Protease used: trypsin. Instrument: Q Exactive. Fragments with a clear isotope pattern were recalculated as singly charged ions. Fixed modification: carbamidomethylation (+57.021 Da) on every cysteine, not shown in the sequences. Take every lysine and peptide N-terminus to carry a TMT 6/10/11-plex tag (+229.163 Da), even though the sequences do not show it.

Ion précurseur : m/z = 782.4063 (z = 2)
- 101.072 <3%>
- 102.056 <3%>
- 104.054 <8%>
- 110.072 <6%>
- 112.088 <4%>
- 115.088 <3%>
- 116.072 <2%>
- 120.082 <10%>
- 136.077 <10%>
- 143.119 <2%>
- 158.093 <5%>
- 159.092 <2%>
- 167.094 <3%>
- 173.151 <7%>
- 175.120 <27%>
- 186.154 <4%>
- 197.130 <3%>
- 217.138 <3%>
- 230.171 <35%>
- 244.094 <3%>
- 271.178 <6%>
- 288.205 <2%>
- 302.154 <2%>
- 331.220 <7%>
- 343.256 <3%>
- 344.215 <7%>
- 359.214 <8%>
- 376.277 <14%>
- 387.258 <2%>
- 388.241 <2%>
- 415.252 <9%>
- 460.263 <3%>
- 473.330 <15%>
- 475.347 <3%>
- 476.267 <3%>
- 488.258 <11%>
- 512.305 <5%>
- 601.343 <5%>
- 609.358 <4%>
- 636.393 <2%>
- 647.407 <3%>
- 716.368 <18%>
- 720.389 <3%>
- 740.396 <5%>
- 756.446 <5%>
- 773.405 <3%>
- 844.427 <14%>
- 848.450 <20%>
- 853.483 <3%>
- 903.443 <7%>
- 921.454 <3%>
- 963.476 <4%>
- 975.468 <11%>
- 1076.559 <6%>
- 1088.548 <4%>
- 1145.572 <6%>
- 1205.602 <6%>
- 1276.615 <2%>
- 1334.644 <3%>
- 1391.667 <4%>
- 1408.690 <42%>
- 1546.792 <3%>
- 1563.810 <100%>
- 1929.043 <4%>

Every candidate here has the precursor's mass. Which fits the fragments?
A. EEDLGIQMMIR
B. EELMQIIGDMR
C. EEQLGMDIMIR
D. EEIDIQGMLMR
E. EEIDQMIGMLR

EEIDQMIGMLR, option E.

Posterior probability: 0.99
Peaks accounted for: 101.07 is immonium Q, 102.06 is immonium E, 104.05 is immonium M, 112.09 is immonium R-NH3, 158.09 is y_1-NH3+, 175.12 is y_1+, 230.17 is tag ion, 271.18 is y_2-NH3+, 288.21 is y_2+, 302.15 is int MIG, 331.22 is a_1+, 359.21 is b_1+, 460.26 is a_2+, 476.27 is y_4+, 488.26 is b_2+, 601.34 is b_3+, 716.37 is b_4+, 720.39 is y_6+, 773.41 is precursor-H2O++, 844.43 is b_5+, 848.45 is y_7+, 963.48 is y_8+, 975.47 is b_6+, 1076.56 is y_9+, 1088.55 is b_7+, 1145.57 is b_8+, 1205.60 is y_10+, 1276.62 is b_9+, 1563.81 is precursor+